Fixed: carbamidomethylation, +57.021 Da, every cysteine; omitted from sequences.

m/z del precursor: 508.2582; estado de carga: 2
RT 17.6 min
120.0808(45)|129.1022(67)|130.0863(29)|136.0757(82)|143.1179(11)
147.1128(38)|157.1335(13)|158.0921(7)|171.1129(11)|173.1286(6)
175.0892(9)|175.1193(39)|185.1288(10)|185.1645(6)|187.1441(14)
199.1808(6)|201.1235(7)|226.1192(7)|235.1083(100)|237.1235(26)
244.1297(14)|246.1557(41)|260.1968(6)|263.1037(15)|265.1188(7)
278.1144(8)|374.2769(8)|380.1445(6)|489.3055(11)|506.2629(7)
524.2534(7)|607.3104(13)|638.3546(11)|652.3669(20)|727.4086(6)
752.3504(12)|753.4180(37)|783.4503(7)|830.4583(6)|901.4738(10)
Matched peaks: 235.1083: a2; 136.0757: imm(Y); 129.1022: y1-18; 120.0808: imm(F); 147.1128: y1; 753.4180: y6; 130.0863: y1-17; 237.1235: internal TY-28; 652.3669: y5; 263.1037: b2; 244.1297: internal DK; 489.3055: y4; 374.2769: y3; 265.1188: internal TY; 506.2629: internal YDKV; 380.1445: internal TYD
Rank 1: DFTYDKVK (confidence 99%)
Modifications: none; Calculated mass: 1014.5022 Da; Bonds covered: 5 of 7; From protein: Maltase-glucoamylase (MGAM, A0A8V0XE23); Protein positions: 378-385; Stretches of unproven order: D1-F2, K6-V7

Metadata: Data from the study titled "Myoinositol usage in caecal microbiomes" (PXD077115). Taxonomy: Gallus gallus. Sample details: material: enrichment culture cell pellet from caecal digesta; treatment: 13C-labelled myo-inositol, 1 mM; dose: 1 mM; time: 8 hour incubation; medium: anaerobic minimal medium, 39 °C. Cleaved with trypsin. Setup: Q Exactive HF, HCD.